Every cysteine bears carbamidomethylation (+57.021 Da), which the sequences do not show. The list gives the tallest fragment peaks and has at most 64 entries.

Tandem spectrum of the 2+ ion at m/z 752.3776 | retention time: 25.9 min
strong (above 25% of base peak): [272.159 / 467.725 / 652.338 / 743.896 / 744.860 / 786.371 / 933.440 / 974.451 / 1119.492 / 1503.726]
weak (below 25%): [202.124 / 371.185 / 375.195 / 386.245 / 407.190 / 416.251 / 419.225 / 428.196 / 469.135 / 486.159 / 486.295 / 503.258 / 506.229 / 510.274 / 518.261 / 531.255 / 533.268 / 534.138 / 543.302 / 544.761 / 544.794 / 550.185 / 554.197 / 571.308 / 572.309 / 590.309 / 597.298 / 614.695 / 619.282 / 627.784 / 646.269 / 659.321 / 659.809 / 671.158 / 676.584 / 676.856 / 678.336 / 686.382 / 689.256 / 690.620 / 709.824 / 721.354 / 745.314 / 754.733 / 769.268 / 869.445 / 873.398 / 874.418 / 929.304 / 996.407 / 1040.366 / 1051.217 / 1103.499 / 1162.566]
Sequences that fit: {"TVAIGEPSAEM[Oxidation]VQR": "90%"}
Modified residues: oxidation on M11 | Calculated monoisotopic mass: 1502.7399 Da | Precursor mass error: +0.5 ppm | Intensity explained: 17% | Bonds covered: 4 of 13 | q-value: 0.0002 | Source protein: Xaa-pro aminopeptidase (CCNA_01593, A0A0H3C8H0) | Position in protein: 420-433 | Precursor neutral mass: 1502.741 Da | Order taken from the database: T1-A3, G5-E6, P7-A9, E10-R14
Matched peaks: 933.440 [y8+]; 272.159 [b3+]; 1119.492 [y10+]; 571.308 [b6+]; 678.336 [y5+]; 869.445 [y8-CH4SO+]

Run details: This sample is of Caulobacter vibrioides NA1000 origin. Conditions of this sample: strain: NA1000; material: whole cells. For digestion, trypsin was used. The instrument in this experiment was timsTOF Pro.